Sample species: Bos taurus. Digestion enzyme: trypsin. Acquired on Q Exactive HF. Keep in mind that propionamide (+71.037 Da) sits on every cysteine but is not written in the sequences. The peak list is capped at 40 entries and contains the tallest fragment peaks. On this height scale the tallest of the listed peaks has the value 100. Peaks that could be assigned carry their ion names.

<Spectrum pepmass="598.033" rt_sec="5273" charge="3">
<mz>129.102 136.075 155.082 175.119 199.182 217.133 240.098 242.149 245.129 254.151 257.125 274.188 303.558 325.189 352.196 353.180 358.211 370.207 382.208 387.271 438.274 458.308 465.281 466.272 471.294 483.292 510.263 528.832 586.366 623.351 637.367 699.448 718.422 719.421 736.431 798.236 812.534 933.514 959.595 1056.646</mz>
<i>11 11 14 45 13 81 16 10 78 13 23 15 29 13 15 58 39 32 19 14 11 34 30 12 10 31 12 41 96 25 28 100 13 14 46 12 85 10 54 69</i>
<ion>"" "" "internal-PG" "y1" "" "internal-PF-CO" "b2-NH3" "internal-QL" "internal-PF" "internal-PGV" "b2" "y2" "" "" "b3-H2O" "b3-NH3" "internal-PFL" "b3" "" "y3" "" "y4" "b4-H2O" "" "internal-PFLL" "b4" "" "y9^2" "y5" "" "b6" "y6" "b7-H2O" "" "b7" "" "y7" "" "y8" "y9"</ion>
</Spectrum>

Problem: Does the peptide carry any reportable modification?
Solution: Modifications to report: none.

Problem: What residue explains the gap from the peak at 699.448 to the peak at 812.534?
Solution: The match is leucine or isoleucine (L/I): gap 113.086, residue mass 113.084.

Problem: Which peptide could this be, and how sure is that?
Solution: {"QQLIPGVPFLLQALVR": 0.99}

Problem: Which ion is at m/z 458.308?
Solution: The ion y4 gives the peak at m/z 458.308; it corresponds to the last 4 residues (ALVR), charge 1+.

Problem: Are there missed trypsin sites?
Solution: Zero.

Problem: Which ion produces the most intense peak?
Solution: Peak m/z 699.448 -> y6: the last 6 residues (LQALVR), charge 1+.

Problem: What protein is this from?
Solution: Complement C4 (C4, P01030), residues 375 to 390; it is shared, with other genes numbering 1.